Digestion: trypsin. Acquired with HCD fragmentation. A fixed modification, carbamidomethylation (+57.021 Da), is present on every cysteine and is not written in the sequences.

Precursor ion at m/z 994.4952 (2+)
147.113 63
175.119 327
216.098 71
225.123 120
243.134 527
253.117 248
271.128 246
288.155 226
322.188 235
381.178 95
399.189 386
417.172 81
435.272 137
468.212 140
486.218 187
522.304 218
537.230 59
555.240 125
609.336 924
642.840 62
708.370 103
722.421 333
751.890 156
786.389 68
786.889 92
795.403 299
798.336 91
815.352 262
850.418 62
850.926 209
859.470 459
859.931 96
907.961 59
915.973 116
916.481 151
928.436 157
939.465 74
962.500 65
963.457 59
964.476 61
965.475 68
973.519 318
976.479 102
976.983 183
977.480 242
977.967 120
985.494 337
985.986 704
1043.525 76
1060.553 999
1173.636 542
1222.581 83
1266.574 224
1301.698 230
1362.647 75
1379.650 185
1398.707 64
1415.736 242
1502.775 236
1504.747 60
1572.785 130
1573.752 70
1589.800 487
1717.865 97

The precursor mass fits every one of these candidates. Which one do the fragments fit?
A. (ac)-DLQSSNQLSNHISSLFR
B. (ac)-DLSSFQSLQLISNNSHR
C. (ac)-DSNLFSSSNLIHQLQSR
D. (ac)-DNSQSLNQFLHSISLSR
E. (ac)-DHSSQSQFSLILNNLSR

A
Matching the b and y ions to the spectrum gives 26 for A, 5 for B, 2 for C, 3 for D and 2 for E.

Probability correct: 85%
Labelled peaks:
175.119 y1
322.188 y2
435.272 y3
522.304 y4
609.336 y5
722.421 y6
859.470 y7
973.519 y8
1060.553 y9
1173.636 y10
1301.698 y11
1415.736 y12
708.370 y12^2
1502.775 y13
751.890 y13^2
1589.800 y14
795.403 y14^2
1717.865 y15
915.973 y16^2
271.128 b2
399.189 b3
486.218 b4
815.352 b7
928.436 b8
1266.574 b11
1379.650 b12
1043.525 y9-17
642.840 y11-17^2
1398.707 y12-17
1572.785 y14-17
786.889 y14-17^2
850.418 y15-18^2
850.926 y15-17^2
253.117 b2-18
381.178 b3-18
468.212 b4-18
555.240 b5-18
243.134 a2
985.494 parent-18^2
985.986 parent-17^2
216.098 internal QS
288.155 internal ISS
417.172 internal QSSN
916.481 y16^2 M+1